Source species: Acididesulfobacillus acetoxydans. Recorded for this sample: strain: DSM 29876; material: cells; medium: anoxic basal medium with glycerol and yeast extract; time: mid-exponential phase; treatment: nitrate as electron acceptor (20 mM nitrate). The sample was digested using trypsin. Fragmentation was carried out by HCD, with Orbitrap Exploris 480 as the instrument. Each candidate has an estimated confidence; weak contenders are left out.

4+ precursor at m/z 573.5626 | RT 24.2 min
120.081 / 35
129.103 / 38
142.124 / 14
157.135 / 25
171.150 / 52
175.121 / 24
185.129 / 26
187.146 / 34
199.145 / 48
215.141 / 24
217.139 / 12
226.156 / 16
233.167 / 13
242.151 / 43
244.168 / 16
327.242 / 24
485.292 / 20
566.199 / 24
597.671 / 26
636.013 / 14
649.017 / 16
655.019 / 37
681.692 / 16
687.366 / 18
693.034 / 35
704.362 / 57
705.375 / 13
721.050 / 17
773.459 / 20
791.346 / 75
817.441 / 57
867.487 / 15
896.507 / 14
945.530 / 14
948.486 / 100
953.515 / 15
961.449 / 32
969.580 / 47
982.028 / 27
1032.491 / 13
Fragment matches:
175.121 y1
187.146 a2
215.141 b2
485.292 y8 2+
597.671 y16 3+
636.013 y17 3+
655.019 y18 3+
693.034 y19 3+
773.459 y6
867.487 y15 2+
953.515 y17 2+
969.580 y8
982.028 y18 2+
Top hit: ITNGN[+0.9840]GGSHVRIDPVDILKER
Confidence: likely
Measured neutral mass: 2290.221 Da